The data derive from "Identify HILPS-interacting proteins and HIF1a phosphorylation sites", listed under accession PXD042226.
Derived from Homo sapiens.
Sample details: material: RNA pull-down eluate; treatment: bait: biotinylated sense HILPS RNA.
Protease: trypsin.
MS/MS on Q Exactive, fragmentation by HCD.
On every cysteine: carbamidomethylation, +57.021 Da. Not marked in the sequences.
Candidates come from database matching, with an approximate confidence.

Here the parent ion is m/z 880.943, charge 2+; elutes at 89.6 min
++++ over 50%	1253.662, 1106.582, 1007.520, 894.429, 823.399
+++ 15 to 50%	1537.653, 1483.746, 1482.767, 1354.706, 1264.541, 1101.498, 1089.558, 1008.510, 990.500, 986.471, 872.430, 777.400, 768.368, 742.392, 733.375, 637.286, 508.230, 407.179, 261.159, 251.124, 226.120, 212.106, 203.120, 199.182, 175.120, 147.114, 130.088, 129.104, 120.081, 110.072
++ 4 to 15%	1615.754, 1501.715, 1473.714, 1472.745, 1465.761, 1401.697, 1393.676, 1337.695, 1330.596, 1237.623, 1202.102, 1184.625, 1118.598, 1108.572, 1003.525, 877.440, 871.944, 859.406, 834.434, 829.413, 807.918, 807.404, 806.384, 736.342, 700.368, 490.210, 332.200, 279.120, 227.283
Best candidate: FMQTFVLAPEGSVANK + a sodium ion in place of a proton (+21.982 Da) (site open) - fairly high
Organism: Homo sapiens | Observed mass: 1759.871 Da
Matched peaks: 120.081 -> immonium F, 129.104 -> y1-18, 130.088 -> y1-17, 147.114 -> y1, 251.124 -> a2, 261.159 -> y2, 279.120 -> b2, 332.200 -> y3, 407.179 -> b3, 490.210 -> b4-18, 508.230 -> b4, 637.286 -> b5-18, 733.375 -> y14-17^2, 736.342 -> b6-18, 806.384 -> y8-17, 807.404 -> y15^2, 823.399 -> y8, 871.944 -> p-18^2, 872.430 -> p-17^2, 894.429 -> y9, 990.500 -> y10-17, 1007.520 -> y10, 1089.558 -> y11-17, 1106.582 -> y11, 1253.662 -> y12, 1330.596 -> b12, 1337.695 -> y13-17, 1354.706 -> y13, 1465.761 -> y14-17, 1482.767 -> y14